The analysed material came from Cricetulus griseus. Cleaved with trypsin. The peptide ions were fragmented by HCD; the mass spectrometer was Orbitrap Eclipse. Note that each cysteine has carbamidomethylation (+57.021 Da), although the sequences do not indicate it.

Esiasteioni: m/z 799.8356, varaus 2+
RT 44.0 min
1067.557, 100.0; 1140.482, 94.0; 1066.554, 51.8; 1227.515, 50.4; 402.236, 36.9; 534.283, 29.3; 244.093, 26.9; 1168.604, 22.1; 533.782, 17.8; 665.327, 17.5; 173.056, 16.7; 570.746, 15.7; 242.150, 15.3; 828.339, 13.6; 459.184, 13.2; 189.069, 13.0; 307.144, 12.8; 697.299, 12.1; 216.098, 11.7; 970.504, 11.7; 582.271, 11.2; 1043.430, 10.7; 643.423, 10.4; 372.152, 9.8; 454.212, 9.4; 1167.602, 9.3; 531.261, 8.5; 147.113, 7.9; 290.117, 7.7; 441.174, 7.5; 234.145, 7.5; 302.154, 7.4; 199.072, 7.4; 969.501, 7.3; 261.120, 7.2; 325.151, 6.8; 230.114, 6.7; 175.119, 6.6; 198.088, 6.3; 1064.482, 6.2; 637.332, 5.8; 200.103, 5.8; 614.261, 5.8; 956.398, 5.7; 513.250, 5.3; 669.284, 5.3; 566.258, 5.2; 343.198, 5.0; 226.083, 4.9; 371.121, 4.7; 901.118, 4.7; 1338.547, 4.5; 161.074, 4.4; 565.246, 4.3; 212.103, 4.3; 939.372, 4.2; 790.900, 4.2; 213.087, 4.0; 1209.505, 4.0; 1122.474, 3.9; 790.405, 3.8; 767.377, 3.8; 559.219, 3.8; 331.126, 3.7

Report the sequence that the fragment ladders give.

For the precursor at m/z 799.8356 in charge state 2+, the neutral mass is 1597.657 Da.

y ions in order from the C-terminus, measured from water plus a proton (19.018):
y1 147.113: +128.095 = K
y2 307.144: +160.031 = C(+57.02)
y3 454.212: +147.068 = F
y4 582.271: +128.059 = Q
y5 697.299: +115.028 = D
y6 828.339: +131.040 = M
y7 956.398: +128.059 = Q
y8 1043.430: +87.032 = S
y9 1140.482: +97.052 = P
y10 1227.515: +87.033 = S
Step from the last y ion to MH+: 371.15 = a gap of unknown composition

b ladder (N-terminus first), start = proton (1.007):
b2 173.056: +172.049 = possibly D + G
b3 244.093: +71.037 = A
b4 372.152: +128.059 = Q
b5 459.184: +87.032 = S

So far the sequence reads [172.049]AQSPSQMDQFCK, with masses in place of the unread parts.

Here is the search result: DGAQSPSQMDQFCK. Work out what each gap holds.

172.049 Da is DG, whose residues add up to 172.048.
The whole peptide comes to 1597.650 Da, against 1597.657 measured.

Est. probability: 99%
Fragment ions: y1 = 147.113, y2 = 307.144, y3 = 454.212, y4 = 582.271, y5 = 697.299, y6 = 828.339, y7 = 956.398, y8 = 1043.430, y9 = 1140.482, y9++ = 570.746, y10 = 1227.515, y10++ = 614.261, b2 = 173.056, b3 = 244.093, b4 = 372.152, b5 = 459.184, y2-NH3 = 290.117, y4-NH3 = 565.246, y7-NH3 = 939.372, y9-H2O = 1122.474, y10-H2O = 1209.505, y11-NH3 = 1338.547, y11-H2O++ = 669.284, b3-H2O = 226.083, b5-H2O = 441.174, a3 = 216.098, int(AQ) = 200.103, int(PSQMD) = 559.219
Likely co-fragmented peptide: GMLQTPPEQNVPASK/2 at m/z 798.91, with b2 = 189.069, y2 = 234.145, b3 = 302.154, y4 = 402.236, b5 = 531.261, y9 = 969.501, y10 = 1066.554, y11 = 1167.602